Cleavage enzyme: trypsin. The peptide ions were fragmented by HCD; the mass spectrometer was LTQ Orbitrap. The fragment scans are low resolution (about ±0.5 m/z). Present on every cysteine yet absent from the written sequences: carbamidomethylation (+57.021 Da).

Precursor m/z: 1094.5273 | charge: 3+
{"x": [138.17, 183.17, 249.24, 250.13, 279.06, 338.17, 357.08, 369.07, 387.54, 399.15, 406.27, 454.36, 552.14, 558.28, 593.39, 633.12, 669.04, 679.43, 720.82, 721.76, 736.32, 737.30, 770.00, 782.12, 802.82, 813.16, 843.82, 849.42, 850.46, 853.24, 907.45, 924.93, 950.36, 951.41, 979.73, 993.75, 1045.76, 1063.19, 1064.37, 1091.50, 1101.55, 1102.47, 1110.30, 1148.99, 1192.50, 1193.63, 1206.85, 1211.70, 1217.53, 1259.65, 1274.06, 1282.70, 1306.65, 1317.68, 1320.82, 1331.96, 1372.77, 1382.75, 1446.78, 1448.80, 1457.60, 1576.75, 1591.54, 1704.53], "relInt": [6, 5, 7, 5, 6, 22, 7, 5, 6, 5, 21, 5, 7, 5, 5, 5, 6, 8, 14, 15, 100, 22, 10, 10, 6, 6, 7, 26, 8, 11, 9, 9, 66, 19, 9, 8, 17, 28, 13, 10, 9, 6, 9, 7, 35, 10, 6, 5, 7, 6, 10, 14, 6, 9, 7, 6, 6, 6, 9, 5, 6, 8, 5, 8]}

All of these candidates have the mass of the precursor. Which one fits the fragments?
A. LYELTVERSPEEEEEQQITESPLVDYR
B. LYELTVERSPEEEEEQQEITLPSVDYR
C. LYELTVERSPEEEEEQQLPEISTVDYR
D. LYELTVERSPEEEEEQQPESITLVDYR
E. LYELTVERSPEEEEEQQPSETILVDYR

Best fit: B

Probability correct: 0.99
Fragment annotation: y2 (338.17), y4 (552.14), y6 (736.32), y7 (849.42), y8 (950.36), y10 (1192.50), y11 (1320.82), y12 (1448.80), y22++ (1331.96), b3 (406.27), b9 (1091.50), b11 (1317.68), b12 (1446.78), b14 (1704.53), b14++ (853.24), b17++ (1045.76), b18++ (1110.30), b21++ (1274.06), b14-H2O++ (843.82), a2 (249.24), y6 M+1 (737.30), y7 M+1 (850.46), y8 M+1 (951.41), y10 M+1 (1193.63)